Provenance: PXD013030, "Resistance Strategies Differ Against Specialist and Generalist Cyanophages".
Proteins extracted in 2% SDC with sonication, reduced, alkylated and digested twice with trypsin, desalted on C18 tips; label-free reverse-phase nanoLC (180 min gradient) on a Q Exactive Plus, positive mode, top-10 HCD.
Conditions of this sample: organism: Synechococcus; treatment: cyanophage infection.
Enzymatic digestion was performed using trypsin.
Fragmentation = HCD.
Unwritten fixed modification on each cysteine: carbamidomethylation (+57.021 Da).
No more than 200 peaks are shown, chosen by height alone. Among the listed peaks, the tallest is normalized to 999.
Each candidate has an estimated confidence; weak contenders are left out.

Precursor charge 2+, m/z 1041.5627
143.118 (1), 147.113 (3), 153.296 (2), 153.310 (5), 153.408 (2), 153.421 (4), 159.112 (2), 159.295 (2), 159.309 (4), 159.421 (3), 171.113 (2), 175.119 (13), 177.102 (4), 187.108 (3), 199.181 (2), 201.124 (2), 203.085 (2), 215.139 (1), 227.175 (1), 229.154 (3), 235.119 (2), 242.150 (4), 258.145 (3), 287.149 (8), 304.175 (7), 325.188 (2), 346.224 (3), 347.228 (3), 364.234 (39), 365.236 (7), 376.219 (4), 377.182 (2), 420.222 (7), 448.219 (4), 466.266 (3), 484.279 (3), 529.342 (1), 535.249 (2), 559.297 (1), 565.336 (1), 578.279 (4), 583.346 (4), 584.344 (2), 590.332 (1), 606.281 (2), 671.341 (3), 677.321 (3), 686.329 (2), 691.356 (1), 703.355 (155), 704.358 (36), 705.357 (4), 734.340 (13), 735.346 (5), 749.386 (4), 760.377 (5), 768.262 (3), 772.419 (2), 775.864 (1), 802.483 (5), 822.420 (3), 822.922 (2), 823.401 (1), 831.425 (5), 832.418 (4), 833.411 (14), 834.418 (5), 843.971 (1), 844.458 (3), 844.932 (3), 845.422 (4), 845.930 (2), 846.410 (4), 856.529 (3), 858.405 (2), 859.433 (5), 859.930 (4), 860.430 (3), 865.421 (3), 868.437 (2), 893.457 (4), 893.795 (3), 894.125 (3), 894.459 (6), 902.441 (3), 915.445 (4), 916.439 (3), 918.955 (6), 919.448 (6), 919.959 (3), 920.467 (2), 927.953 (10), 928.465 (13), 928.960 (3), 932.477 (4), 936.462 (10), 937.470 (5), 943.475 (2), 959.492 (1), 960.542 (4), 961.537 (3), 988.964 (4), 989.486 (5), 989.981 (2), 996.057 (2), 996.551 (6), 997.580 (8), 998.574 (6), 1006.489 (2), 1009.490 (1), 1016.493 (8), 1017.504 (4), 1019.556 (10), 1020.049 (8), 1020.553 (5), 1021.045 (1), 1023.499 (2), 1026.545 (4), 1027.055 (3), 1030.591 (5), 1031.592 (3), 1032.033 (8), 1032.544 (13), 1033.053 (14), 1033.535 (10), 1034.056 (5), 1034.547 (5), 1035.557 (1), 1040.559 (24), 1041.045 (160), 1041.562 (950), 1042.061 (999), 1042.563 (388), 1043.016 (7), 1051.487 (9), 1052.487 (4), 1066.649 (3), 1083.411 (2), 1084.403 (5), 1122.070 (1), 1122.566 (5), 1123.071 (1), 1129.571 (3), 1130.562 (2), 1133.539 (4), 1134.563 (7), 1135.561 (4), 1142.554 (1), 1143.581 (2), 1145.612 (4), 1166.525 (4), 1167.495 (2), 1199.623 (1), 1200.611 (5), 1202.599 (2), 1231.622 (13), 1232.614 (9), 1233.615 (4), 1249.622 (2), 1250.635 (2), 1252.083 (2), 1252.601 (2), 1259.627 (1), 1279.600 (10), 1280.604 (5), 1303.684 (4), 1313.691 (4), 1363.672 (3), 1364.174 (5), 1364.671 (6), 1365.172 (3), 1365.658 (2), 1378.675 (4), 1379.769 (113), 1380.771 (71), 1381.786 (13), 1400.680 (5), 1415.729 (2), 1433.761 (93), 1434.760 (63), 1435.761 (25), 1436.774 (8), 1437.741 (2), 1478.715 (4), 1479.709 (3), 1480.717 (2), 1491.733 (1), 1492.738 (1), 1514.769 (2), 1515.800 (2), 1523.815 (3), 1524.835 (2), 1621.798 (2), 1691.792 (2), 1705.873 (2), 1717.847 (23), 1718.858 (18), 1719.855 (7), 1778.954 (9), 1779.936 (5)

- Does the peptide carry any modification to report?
  Negative.

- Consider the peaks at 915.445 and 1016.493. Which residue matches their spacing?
  A difference of 101.048 is observed; it matches threonine (T), residue mass 101.048.

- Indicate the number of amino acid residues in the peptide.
  It has 19 residues.

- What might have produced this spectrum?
  FRPASPILAITPDPTVACR
Probability correct: 99%

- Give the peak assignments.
  1042.061 → prec(2+)+i
1041.562 → prec(2+)
1042.563 → prec(2+)+2i
703.355 → y6
1379.769 → b13
1380.771 → b13+i
704.358 → y6+i
1033.053 → prec-H2O(2+)+i
175.119 → y1
1032.544 → prec-H2O(2+)
1381.786 → b13+2i
1778.954 → y17
1016.493 → y9
287.149 → b2-NH3
304.175 → b2
1200.611 → y11
1313.691 → y12
1017.504 → y9+i
705.357 → y6+2i
915.445 → y8
466.266 → internal PASPI
1129.571 → y10
1523.815 → y14
1066.649 → b10
686.329 → y6-NH3
559.297 → b5

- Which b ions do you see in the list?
  b2, b5, b10 and b13.

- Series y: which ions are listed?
  y1, y6, y8, y9, y10, y11, y12, y14 and y17.

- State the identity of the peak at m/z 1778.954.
  The ion at m/z 1778.954 is y17, corresponding to the last 17 residues (PASPILAITPDPTVACR), charge 1+.